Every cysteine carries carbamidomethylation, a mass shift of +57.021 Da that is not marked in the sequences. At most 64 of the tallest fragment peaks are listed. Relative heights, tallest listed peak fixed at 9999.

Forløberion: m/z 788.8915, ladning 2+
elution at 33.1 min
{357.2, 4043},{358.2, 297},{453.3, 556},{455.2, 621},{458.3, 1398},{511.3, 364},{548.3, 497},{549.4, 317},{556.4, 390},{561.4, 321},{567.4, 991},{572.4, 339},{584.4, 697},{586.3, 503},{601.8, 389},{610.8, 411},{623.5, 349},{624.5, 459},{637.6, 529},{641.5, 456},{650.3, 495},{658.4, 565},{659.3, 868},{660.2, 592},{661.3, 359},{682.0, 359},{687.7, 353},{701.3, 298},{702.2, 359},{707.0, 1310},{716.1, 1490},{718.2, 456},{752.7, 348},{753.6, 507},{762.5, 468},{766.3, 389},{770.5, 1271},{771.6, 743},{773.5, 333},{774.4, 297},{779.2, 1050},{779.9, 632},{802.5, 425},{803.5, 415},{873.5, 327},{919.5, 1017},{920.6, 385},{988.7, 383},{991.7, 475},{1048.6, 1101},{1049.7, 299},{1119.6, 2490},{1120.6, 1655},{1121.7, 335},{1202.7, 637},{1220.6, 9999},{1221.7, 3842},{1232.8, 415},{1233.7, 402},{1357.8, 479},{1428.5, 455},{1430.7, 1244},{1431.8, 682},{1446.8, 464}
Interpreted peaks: b11 = 1220.6; y3 = 357.2; b11 isotope = 1221.7; b10 = 1119.6; b10 isotope = 1120.6; b13^2+ = 716.1; y4 = 458.3; b13-18^2+ = 707.0; b13 = 1430.7; b9 = 1048.6; b8 = 919.5; b12^2+ = 659.3; b13 isotope = 1431.8; b11-18 = 1202.7; precursor-18^2+ = 779.9; b4 = 455.2; y6 = 658.4; y13^2+ = 753.6; b5 = 586.3; b8 isotope = 920.6; y5-18 = 511.3; b9 isotope = 1049.7; y3 isotope = 358.2
Proposed peptides:
#1 AINRMGFEEATPIQ (0.99)
PTMs: none
Elemental formula: C68H109N19O22S
Calculated monoisotopic mass: 1575.7715 Da
Share of listed intensity explained: 65%
Protein match: DEAD-box ATP-dependent RNA helicase CshA (cshA, P96614)
Protein's organism: Bacillus subtilis
Neutral mass: 1575.768 Da
Peptide ends: one end was not made by the enzyme
Residues the ladder does not order: I2-R4, G6-E8

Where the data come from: The sample material stems from Bacillus subtilis subsp. subtilis str. 168. Sample conditions: strain: 168 trp+; material: cells (intracellular proteins); extract: Lys-C digest; method: LTQ Orbitrap Elite, CID. Fragmentation: CID. Fragment tolerance: 0.5 m/z.